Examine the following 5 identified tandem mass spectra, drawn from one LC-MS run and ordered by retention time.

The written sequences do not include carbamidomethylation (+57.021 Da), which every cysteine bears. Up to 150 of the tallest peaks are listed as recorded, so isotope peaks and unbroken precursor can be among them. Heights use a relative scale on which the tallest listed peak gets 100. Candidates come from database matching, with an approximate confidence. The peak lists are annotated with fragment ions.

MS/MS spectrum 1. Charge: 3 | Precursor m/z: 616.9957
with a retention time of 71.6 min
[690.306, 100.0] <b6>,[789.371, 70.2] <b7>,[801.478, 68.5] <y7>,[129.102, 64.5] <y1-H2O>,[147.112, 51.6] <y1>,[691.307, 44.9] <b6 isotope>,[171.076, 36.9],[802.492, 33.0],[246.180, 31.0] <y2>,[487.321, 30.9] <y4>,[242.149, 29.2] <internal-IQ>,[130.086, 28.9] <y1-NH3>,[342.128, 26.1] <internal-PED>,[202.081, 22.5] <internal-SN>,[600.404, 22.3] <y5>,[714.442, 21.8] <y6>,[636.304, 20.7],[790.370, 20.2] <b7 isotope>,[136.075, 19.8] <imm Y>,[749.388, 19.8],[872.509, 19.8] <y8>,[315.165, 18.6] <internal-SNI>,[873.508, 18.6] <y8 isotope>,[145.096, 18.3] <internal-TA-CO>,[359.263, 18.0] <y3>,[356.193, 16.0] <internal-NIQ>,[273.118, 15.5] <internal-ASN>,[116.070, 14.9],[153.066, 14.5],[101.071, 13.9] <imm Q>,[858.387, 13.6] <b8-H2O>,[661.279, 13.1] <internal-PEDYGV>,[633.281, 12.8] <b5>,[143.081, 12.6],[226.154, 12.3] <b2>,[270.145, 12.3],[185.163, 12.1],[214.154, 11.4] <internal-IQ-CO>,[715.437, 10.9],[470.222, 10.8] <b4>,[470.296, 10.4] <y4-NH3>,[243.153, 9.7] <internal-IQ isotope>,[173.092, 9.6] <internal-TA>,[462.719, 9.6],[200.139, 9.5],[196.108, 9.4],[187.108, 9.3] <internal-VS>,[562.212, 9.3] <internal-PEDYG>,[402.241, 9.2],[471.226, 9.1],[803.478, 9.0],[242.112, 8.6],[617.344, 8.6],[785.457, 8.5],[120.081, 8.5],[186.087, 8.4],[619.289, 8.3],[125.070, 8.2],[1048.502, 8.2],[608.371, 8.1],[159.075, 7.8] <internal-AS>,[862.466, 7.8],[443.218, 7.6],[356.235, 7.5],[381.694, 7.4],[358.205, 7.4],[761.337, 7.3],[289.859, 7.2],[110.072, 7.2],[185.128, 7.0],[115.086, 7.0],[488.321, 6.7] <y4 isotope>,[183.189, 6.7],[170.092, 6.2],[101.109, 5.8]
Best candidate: KPEDYGVSTASNIQIVK
Posterior probability: 99%
Molecular formula: C81H133N21O28; Backbone bonds with an ion: 13 of 16; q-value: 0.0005

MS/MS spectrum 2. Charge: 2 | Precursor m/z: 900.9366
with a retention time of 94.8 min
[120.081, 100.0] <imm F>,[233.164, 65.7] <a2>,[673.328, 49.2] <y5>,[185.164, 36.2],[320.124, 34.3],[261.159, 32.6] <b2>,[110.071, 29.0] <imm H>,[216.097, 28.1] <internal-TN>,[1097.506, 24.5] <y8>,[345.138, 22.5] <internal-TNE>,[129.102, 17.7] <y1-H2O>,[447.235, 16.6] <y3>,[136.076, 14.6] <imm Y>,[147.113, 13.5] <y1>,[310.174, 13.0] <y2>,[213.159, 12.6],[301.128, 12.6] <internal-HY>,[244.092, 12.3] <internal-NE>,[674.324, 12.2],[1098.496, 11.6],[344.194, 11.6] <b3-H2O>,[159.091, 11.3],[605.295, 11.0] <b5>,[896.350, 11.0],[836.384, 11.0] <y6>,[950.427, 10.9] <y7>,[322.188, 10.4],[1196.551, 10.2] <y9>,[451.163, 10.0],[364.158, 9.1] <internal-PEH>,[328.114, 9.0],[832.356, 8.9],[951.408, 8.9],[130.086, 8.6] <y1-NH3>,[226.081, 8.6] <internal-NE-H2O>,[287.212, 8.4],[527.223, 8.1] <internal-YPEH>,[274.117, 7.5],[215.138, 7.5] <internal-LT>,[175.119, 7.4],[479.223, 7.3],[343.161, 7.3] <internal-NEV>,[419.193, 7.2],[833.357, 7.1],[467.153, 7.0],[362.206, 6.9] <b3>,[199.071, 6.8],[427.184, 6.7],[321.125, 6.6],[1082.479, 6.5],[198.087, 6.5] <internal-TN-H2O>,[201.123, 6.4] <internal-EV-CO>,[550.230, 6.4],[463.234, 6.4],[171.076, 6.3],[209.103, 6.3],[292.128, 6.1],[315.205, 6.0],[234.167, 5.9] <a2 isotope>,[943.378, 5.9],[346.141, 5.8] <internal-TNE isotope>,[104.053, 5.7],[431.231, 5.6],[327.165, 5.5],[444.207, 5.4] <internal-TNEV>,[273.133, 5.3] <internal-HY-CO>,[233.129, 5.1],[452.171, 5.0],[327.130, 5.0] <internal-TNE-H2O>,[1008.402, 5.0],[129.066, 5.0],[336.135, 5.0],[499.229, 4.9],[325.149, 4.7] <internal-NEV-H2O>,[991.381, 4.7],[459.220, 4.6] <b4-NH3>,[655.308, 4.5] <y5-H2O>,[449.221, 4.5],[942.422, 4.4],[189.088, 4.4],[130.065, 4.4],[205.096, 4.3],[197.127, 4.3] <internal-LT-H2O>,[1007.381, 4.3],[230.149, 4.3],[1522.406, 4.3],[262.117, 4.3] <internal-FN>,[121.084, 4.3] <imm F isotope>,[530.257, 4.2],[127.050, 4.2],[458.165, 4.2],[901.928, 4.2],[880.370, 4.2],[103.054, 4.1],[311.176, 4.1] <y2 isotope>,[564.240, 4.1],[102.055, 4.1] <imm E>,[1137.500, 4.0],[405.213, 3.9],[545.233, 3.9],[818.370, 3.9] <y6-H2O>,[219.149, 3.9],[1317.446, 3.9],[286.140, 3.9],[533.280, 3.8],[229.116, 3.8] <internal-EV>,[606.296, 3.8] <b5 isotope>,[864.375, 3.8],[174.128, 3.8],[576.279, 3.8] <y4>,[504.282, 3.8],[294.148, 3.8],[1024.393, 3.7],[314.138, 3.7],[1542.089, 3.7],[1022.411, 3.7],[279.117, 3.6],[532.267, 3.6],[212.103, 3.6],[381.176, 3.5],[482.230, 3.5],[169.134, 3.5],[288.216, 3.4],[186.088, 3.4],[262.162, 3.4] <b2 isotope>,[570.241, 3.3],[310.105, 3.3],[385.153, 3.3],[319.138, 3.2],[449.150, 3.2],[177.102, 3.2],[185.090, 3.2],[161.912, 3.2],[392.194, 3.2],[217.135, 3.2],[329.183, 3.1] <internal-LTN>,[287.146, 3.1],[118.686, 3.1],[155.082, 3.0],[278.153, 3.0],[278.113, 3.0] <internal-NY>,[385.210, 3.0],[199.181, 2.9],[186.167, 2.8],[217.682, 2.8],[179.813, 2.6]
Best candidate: FLTNEVFNYPEHYK
Posterior probability: 99%
Molecular formula: C86H117N19O24; Backbone bonds with an ion: 11 of 13; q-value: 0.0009

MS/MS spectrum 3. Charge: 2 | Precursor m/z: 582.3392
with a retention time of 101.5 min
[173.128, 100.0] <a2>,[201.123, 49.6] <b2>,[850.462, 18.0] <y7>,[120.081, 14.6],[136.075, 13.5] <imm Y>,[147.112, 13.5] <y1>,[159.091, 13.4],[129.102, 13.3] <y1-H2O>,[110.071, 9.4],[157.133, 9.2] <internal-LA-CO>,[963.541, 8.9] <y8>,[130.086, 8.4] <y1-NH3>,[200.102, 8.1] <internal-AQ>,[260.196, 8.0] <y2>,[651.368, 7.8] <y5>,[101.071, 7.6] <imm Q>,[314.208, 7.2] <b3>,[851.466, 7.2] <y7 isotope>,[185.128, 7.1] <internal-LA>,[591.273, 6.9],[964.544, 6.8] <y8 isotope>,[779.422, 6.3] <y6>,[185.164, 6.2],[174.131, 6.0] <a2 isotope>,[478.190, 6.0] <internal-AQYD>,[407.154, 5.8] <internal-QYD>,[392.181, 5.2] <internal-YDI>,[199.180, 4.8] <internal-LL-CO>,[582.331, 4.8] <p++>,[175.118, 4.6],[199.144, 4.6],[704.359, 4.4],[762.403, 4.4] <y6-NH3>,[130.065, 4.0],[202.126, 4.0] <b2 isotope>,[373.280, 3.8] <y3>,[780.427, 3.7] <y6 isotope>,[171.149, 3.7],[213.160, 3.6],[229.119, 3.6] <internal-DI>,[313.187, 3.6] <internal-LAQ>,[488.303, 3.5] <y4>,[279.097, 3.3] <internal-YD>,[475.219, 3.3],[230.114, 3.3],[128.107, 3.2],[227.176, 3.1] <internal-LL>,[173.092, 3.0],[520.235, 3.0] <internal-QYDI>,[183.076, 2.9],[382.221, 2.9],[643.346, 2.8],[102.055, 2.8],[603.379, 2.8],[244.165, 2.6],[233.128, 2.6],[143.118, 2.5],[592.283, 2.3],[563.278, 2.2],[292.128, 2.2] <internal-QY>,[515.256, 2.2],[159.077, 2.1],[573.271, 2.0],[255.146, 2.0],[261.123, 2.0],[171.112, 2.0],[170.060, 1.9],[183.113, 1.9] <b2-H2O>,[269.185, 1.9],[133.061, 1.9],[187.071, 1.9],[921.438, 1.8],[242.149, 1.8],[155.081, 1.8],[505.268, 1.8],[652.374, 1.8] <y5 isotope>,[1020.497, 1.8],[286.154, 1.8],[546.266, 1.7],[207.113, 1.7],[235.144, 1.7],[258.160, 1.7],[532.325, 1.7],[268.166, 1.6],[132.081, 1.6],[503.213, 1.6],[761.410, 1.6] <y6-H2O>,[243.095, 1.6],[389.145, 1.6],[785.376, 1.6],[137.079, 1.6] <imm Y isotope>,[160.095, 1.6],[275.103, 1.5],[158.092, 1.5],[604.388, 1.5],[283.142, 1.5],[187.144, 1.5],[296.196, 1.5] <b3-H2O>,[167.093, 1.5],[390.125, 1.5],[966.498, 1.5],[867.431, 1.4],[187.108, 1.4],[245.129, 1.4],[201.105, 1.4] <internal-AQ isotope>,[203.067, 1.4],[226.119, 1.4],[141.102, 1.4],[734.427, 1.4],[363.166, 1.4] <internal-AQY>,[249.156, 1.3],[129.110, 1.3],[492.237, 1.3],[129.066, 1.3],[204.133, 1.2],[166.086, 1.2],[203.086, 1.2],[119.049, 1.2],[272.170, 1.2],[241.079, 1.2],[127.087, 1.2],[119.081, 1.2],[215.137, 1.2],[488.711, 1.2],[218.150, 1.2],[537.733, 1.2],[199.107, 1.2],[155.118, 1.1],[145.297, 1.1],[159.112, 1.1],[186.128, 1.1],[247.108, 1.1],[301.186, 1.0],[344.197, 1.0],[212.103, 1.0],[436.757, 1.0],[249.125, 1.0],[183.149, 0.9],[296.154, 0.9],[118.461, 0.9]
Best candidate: SLLAQYDIIK
Posterior probability: 99%
Molecular formula: C54H90N12O16; Backbone bonds with an ion: 8 of 9; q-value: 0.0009

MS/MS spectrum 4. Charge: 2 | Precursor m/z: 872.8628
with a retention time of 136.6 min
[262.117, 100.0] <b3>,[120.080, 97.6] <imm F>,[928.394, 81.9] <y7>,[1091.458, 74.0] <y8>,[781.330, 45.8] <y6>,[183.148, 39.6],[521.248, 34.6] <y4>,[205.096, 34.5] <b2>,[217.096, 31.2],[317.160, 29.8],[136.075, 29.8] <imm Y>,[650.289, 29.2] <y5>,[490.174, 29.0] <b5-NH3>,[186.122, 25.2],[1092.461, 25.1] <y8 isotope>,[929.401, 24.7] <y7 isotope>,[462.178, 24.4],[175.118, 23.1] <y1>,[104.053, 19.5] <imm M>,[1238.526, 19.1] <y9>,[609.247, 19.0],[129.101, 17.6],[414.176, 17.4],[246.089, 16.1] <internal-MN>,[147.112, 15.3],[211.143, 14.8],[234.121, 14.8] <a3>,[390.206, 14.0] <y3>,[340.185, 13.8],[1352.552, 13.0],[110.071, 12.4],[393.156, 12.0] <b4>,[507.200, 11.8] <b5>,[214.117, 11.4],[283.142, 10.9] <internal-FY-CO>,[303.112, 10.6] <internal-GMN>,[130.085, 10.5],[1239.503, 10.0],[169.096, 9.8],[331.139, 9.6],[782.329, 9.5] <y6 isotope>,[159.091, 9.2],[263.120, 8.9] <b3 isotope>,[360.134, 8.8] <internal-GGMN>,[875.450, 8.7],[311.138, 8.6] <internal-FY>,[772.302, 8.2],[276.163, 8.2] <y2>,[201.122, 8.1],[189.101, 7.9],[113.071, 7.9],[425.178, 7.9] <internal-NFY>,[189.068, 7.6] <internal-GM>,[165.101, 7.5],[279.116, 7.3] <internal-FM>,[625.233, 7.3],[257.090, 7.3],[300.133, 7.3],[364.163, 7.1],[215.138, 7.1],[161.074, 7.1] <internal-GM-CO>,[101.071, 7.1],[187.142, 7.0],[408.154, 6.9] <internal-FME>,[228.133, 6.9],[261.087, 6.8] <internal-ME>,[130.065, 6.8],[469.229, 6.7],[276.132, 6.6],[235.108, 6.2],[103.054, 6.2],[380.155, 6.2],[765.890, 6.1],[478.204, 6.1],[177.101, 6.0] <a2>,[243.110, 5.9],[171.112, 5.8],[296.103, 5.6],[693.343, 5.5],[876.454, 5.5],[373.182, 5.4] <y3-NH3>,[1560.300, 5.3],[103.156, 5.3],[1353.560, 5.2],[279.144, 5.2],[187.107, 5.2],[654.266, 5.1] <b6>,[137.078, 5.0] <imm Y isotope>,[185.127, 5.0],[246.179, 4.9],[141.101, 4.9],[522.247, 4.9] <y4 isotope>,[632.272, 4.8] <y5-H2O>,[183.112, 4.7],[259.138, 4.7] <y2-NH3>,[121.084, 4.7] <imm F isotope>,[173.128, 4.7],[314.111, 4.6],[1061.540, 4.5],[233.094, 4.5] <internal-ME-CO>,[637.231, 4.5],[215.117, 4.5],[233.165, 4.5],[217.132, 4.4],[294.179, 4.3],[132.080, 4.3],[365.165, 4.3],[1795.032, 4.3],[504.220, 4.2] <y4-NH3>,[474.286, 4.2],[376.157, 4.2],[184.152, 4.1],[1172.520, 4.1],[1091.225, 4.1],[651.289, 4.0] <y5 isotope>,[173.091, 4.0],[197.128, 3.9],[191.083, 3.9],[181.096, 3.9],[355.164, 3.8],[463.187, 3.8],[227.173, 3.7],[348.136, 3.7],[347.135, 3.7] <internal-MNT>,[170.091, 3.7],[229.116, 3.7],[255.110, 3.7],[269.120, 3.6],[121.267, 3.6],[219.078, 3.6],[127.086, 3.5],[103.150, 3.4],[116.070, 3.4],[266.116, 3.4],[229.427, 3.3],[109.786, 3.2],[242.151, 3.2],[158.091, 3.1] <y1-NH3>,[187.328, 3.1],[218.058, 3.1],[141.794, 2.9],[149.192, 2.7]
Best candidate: FGGMNFYFMEMNTR
Posterior probability: 99%
Molecular formula: C78H109N19O21S3; Backbone bonds with an ion: 12 of 13; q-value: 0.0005

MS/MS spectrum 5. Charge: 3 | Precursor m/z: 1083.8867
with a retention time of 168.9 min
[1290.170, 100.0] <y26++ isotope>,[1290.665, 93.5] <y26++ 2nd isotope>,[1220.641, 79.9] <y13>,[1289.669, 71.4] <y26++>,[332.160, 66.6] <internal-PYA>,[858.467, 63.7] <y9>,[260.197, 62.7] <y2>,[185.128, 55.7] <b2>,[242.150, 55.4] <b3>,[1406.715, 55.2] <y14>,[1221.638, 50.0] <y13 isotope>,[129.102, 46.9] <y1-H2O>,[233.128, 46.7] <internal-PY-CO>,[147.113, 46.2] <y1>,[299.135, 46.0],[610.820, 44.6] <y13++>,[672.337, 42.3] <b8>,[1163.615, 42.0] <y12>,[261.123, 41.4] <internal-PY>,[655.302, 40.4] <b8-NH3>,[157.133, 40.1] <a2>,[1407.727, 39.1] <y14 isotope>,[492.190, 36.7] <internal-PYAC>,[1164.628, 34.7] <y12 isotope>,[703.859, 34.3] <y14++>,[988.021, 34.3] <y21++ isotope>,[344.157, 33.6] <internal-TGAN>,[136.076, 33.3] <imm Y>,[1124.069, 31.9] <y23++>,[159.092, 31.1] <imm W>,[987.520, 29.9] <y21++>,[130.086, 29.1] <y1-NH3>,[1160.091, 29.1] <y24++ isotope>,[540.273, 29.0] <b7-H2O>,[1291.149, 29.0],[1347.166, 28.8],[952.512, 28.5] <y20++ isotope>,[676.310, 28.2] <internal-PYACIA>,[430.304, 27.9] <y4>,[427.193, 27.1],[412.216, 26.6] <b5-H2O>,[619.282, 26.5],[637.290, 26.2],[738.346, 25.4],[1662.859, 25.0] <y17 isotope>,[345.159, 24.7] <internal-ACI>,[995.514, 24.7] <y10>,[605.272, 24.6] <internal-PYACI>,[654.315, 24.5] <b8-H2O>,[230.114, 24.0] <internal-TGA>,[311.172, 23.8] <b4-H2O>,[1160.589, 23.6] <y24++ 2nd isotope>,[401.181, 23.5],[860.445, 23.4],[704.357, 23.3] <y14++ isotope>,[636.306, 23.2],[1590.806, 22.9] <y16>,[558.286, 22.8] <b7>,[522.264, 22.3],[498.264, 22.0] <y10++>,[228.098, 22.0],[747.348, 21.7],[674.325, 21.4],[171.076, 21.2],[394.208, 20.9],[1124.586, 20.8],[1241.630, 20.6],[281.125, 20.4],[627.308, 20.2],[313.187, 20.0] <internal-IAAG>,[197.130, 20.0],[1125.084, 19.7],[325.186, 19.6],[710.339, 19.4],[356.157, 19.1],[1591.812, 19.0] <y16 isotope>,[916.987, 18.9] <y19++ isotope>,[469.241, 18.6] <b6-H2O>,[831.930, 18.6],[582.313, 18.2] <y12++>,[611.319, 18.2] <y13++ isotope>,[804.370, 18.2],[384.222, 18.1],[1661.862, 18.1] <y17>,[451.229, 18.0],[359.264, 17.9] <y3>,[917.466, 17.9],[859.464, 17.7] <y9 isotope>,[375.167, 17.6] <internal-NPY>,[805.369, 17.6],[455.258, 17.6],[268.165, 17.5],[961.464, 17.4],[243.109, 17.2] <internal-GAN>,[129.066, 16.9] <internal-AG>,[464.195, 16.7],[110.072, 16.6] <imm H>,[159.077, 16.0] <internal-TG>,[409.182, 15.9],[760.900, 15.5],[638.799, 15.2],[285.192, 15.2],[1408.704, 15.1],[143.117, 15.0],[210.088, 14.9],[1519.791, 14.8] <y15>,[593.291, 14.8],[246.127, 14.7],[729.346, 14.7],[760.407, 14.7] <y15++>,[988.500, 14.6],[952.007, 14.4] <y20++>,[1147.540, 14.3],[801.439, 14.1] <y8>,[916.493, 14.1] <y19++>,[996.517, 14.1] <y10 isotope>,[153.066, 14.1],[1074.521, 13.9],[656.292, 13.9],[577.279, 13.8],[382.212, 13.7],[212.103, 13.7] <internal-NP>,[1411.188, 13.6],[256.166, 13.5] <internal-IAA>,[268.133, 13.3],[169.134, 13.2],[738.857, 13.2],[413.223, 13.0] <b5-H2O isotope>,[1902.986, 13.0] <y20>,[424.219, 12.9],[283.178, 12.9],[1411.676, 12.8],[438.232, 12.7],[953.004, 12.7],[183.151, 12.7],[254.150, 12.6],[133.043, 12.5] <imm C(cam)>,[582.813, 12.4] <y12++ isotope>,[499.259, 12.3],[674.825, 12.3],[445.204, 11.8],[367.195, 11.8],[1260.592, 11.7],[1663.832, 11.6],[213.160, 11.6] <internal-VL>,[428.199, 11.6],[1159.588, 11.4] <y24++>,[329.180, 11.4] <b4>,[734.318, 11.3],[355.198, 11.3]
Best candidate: LAGSTGANPYACIAAGIAALWGPAHGGANEAVLK
Posterior probability: 99%
Molecular formula: C144H225N41O43S; Backbone bonds with an ion: 23 of 33; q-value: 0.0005

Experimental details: The proteins underwent trypsin digestion. Instrument: Q Exactive; fragmentation: HCD.